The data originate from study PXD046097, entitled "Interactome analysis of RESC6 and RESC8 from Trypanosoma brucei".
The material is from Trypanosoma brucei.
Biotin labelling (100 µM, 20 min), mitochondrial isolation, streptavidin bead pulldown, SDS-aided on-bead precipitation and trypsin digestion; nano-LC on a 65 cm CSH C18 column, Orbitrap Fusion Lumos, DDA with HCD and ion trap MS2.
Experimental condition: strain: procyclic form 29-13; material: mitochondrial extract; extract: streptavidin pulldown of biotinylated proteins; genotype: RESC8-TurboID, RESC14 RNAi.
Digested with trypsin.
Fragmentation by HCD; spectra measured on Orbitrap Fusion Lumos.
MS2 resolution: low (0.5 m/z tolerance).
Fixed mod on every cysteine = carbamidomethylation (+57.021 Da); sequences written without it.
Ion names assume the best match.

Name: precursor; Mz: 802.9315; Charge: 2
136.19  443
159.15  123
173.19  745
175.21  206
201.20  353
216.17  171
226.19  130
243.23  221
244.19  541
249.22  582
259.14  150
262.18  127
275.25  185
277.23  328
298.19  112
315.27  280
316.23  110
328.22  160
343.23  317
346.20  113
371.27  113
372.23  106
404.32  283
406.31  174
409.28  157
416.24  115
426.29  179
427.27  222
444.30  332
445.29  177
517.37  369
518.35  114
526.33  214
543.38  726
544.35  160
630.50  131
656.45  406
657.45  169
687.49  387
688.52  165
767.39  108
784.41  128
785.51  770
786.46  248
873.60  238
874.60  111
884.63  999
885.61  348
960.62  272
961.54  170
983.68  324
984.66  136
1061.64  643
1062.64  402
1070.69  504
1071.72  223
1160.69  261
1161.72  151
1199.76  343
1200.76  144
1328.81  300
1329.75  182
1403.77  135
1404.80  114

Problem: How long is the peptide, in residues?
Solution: 14 amino acid residues.

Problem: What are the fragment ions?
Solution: y1 +R 175.21, y5 543.38, y6 +I 656.45, y7 +E 785.51, y8 +V 884.63, y9 +V 983.68, y10 +S 1070.69, y11 +E 1199.76, y12 +E 1328.81, b2 +YL 277.23, b3 +E 406.31, y5-17 526.33, b4-18 517.37, a2 249.22, b2-18 or y2-17 259.14, b4-18 iso1 518.35, y5 iso1 544.35, y6 iso1 657.45, y7 iso1 786.46, y8 iso1 885.61, y9 iso1 984.66, y10 iso1 1071.72, y11 iso1 1200.76

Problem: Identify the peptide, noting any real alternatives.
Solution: YLEESVVEIPVATR
Reliability: firm